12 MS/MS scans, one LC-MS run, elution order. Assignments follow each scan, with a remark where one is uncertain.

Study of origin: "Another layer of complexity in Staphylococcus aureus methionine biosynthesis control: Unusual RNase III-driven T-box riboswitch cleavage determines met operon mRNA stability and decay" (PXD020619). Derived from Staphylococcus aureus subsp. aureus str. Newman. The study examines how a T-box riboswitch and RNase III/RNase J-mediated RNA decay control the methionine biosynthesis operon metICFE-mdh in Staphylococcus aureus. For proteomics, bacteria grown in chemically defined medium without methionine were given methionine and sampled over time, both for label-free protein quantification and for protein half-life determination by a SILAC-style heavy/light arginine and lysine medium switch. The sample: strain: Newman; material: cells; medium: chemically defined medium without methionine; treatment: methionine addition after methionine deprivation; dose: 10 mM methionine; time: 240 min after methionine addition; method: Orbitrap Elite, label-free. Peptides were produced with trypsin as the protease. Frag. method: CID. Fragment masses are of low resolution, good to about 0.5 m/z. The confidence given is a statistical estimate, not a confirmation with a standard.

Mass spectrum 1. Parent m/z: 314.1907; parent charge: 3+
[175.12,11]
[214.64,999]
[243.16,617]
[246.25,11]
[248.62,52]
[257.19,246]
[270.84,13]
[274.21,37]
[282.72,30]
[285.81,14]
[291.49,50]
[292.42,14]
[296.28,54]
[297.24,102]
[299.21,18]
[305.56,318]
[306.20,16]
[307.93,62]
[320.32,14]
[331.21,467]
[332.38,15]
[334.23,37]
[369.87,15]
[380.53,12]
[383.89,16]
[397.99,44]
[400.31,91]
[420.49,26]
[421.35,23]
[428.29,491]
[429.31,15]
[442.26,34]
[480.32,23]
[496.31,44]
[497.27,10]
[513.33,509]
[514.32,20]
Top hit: KGVN(deam)LPGVR 0.90
Labelled peaks: 274.21 -> y2+, 331.21 -> y3+, 428.29 -> y4+, 214.64 -> y4++, 400.31 -> b4+, 513.33 -> b5+, 305.56 -> b6++, 334.23 -> b7++, 496.31 -> b5-NH3+, 429.31 -> y4+ isotope, 497.27 -> b5-NH3+ isotope, 514.32 -> b5+ isotope

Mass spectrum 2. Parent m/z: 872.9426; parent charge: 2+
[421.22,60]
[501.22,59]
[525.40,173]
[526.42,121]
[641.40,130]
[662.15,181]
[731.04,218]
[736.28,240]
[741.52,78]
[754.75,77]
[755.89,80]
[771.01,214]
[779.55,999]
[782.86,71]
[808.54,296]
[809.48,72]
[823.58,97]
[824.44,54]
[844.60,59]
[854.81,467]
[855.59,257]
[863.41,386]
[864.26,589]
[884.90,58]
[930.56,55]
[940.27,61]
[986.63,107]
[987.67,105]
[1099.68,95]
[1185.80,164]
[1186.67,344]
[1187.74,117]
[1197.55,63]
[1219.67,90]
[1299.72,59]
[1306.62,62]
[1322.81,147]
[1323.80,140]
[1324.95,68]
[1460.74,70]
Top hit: VSPHHSITMLDVN(deam)HR selected as M+1 0.50
Labelled peaks: 526.42 -> y4+, 641.40 -> y5+, 986.63 -> y8+, 1099.68 -> y9+, 1186.67 -> y10+, 1323.80 -> y11+, 1460.74 -> y12+, 731.04 -> y12++, 779.55 -> y13++, 421.22 -> b4+, 1306.62 -> y11-NH3+, 741.52 -> b7-NH3+, 1299.72 -> b12-H2O+, 863.41 -> precursor-H2O++, 1187.74 -> y10+ isotope, 1324.95 -> y11+ isotope

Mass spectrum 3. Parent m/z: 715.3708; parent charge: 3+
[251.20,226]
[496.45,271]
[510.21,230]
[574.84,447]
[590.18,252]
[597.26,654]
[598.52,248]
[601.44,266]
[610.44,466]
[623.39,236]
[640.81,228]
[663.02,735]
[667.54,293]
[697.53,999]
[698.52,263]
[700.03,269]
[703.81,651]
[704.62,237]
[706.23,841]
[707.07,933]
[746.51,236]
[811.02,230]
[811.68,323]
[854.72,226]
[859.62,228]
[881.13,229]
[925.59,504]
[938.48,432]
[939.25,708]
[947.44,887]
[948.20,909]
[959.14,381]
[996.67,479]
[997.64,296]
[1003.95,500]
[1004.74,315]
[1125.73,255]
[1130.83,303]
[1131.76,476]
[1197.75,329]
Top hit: HIETKPQ(deam)LAEANTLTYGTR 0.95
Labelled peaks: 496.45 -> y4+, 597.26 -> y5+, 811.68 -> y7+, 925.59 -> y8+, 996.67 -> y9+, 1125.73 -> y10+, 947.44 -> y17++, 1003.95 -> y18++, 251.20 -> b2+, 510.21 -> b9++, 574.84 -> b10++, 610.44 -> b11++, 667.54 -> b12++, 590.18 -> y11-H2O++, 601.44 -> b11-H2O++, 997.64 -> y9+ isotope

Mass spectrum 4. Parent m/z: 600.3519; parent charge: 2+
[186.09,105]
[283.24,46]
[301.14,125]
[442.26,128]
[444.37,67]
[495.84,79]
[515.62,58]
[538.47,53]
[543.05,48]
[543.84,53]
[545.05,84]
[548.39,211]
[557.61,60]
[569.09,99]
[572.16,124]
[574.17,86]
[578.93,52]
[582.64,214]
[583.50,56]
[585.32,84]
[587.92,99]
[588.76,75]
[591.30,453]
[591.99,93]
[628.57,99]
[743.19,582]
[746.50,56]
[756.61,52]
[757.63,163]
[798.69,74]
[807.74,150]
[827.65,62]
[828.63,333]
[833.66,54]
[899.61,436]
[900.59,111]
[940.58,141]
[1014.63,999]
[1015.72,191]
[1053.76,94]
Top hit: GKN(deam)AAEAIAILK 0.99
Labelled peaks: 444.37 -> y4+, 557.61 -> y5+, 628.57 -> y6+, 757.63 -> y7+, 828.63 -> y8+, 899.61 -> y9+, 1014.63 -> y10+, 186.09 -> b2+, 301.14 -> b3+, 756.61 -> b8+, 827.65 -> b9+, 940.58 -> b10+, 1053.76 -> b11+, 283.24 -> b3-H2O+, 572.16 -> b6+ or y11++, 591.30 -> precursor-H2O++, 900.59 -> y9+ isotope, 1015.72 -> y10+ isotope

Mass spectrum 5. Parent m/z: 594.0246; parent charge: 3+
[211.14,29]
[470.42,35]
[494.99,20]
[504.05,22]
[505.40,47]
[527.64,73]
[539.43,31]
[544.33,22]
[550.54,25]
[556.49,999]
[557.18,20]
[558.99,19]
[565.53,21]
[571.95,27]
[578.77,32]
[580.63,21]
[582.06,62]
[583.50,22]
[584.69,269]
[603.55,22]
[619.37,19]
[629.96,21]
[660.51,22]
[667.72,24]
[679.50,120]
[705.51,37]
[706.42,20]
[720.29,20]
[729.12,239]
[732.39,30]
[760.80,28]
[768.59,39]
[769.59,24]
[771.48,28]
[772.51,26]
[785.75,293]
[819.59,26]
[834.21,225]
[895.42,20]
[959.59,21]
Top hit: IPIVNTK(cam)GESTIPLIK 0.50 or IPIVNTKGE(cam)STIPLIK 0.20
Too few site-determining ions to place the modification firmly.
Labelled peaks for the leading candidate: 583.50 -> y5+, 771.48 -> y7+, 571.95 -> y10++, 679.50 -> y12++, 729.12 -> y13++, 785.75 -> y14++, 834.21 -> y15++, 556.49 -> y15+++, 211.14 -> b2+, 505.40 -> b9++

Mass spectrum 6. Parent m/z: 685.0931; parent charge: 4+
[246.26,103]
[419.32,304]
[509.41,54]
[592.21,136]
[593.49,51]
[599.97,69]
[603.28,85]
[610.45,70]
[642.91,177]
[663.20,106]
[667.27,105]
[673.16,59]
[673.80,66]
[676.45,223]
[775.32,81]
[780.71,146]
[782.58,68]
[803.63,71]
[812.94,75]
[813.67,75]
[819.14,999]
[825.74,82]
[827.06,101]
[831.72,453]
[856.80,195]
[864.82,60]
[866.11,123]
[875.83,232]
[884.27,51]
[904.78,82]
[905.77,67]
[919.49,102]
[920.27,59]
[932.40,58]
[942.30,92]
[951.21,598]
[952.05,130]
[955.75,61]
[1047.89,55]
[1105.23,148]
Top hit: LGIN(deam)GENMVYLDLSHKDPHELDVK 0.75 or LGINGEN(deam)MVYLDLSHKDPHELDVK 0.10
Too few site-determining ions to place the modification firmly.
Labelled peaks for the leading candidate: 246.26 -> y2+, 603.28 -> y5+, 419.32 -> y7++, 904.78 -> y15++, 780.71 -> y20+++, 819.14 -> y21+++, 856.80 -> y22+++, 875.83 -> y23+++, 951.21 -> b17++, 831.72 -> b22+++, 942.30 -> b17-H2O++ or b17-NH3++

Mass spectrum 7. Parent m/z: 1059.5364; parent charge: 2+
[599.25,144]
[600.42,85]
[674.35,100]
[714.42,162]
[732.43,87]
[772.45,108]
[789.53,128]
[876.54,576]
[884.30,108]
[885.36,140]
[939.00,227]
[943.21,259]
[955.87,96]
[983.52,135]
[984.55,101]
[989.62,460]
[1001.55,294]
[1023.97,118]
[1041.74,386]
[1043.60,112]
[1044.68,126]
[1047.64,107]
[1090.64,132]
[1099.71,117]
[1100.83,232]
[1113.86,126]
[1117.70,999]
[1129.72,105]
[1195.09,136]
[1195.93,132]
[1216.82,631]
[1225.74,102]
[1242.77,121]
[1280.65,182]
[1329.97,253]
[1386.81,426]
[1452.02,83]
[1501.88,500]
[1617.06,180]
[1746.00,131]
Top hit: QIMEDN(deam)GLVQISDEATLLK 0.99
Labelled peaks: 789.53 -> y7+, 876.54 -> y8+, 989.62 -> y9+, 1117.70 -> y10+, 1216.82 -> y11+, 1329.97 -> y12+, 1386.81 -> y13+, 1501.88 -> y14+, 1617.06 -> y15+, 1746.00 -> y16+, 939.00 -> y17++, 732.43 -> b6+, 1001.55 -> b9+, 1129.72 -> b10+, 1242.77 -> b11+, 1099.71 -> y10-H2O+, 599.25 -> b5-H2O+, 714.42 -> b6-H2O+, 885.36 -> b8-NH3+, 983.52 -> b9-H2O+, 1225.74 -> b11-NH3+, 772.45 -> b7-NH3+ or y7-NH3+

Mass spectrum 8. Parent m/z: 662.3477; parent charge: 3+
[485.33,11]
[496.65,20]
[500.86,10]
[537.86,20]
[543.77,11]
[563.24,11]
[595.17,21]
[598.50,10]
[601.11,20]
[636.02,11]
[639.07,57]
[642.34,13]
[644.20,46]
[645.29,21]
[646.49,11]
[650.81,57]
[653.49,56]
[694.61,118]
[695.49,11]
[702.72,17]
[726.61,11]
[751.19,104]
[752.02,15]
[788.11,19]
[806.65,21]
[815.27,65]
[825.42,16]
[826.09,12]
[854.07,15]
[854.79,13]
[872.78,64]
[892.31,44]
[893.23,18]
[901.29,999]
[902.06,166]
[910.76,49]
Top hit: AIGDQLTC(cam)IFVDH(cam)GLLR 0.20 or AIGDQLTC(cam)IFVD(cam)HGLLR 0.20
Too few site-determining ions to place the modification firmly.
Labelled peaks for the leading candidate: 694.61 -> y11++, 751.19 -> y12++, 815.27 -> y13++, 872.78 -> y14++, 901.29 -> y15++

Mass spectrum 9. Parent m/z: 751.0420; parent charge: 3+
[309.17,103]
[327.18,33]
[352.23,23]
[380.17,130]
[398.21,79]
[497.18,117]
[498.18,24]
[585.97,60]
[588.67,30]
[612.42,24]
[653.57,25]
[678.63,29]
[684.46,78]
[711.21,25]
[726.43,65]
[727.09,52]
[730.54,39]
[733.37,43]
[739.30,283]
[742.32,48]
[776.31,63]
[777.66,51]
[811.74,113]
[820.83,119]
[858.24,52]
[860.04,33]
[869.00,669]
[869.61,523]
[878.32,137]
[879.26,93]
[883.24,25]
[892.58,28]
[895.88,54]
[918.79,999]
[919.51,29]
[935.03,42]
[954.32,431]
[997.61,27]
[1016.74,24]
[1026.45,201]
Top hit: EAGSAVDAVFESIQN(deam)SLAKGEK 0.50 or EAGSAVDAVFESIQ(deam)NSLAKGEK 0.30
Too few site-determining ions to place the modification firmly.
Labelled peaks for the leading candidate: 726.43 -> y13++, 811.74 -> y15++, 869.00 -> y16++, 918.79 -> y17++, 954.32 -> y18++, 997.61 -> y19++, 1026.45 -> y20++, 895.88 -> b18++, 327.18 -> b4-H2O+, 398.21 -> b5-H2O+, 497.18 -> b6-H2O+, 498.18 -> b6-H2O+ isotope

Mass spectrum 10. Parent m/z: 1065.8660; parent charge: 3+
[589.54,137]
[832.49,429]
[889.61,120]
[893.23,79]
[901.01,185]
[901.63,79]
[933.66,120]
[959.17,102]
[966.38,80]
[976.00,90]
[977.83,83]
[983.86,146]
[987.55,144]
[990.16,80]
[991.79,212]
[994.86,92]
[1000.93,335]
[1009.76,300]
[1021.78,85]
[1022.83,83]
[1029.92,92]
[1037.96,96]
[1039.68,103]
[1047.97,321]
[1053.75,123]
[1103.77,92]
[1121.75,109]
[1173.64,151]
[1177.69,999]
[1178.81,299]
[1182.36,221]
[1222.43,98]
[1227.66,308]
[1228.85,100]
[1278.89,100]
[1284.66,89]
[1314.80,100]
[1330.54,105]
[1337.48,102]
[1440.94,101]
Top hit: FYLDLNK(cm)YISSQADNSTPFTPNVSLFR 0.30
Labelled peaks: 832.49 -> y7+, 933.66 -> y8+, 1177.69 -> y10+, 589.54 -> y10++, 1278.89 -> y11+, 1009.76 -> b17++, 1173.64 -> b20-H2O++, 1222.43 -> b21-H2O++, 1178.81 -> y10+ isotope

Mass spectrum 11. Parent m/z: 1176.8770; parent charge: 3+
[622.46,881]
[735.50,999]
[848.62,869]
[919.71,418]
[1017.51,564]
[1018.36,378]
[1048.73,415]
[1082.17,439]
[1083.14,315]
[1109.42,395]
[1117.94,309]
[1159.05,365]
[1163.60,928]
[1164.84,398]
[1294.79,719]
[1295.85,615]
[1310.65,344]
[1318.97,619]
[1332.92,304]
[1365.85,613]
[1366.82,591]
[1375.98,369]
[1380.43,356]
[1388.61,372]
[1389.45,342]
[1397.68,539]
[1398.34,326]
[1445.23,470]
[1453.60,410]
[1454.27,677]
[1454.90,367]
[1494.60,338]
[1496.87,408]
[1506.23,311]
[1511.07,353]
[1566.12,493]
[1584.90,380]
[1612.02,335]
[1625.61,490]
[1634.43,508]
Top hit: TETWNFINTGSKDPYYN(deam)MAMDEALLNFVSR 0.55 or TETWNFIN(deam)TGSKDPYYNMAMDEALLNFVSR 0.25 or TETWN(deam)FINTGSKDPYYNMAMDEALLNFVSR 0.05
Too few site-determining ions to place the modification firmly.
Labelled peaks for the leading candidate: 622.46 -> y5+, 735.50 -> y6+, 848.62 -> y7+, 919.71 -> y8+, 1048.73 -> y9+, 1163.60 -> y10+, 1294.79 -> y11+, 1365.85 -> y12+, 1496.87 -> y13+, 1612.02 -> y14+, 1375.98 -> y24++, 1506.23 -> y26++, 1397.68 -> b24++, 1454.27 -> b25++, 1584.90 -> b27++, 1634.43 -> b28++, 1295.85 -> y11+ isotope, 1366.82 -> y12+ isotope

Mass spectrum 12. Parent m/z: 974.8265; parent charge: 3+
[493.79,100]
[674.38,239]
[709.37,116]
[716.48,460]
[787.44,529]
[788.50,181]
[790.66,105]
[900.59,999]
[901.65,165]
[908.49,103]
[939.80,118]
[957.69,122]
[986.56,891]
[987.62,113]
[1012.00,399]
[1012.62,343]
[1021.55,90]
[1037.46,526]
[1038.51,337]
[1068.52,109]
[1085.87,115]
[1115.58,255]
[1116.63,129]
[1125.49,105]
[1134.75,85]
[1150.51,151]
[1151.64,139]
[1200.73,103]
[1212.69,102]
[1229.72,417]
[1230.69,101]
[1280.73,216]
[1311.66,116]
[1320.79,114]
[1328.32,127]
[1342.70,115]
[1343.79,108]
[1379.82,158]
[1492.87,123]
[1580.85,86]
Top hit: (cam)-IIFNEIIPDSFAYINEPTQENLER 0.35
Labelled peaks: 986.56 -> y8+, 493.79 -> y8++, 1115.58 -> y9+, 1229.72 -> y10+, 1342.70 -> y11+, 1012.00 -> y17++, 1068.52 -> y18++, 1125.49 -> y19++, 674.38 -> b5+, 787.44 -> b6+, 900.59 -> b7+, 709.37 -> b12++, 1580.85 -> b13+, 1212.69 -> y10-NH3+, 901.65 -> b7+ isotope, 987.62 -> y8+ isotope, 1116.63 -> y9+ isotope, 1230.69 -> y10+ isotope, 1343.79 -> y11+ isotope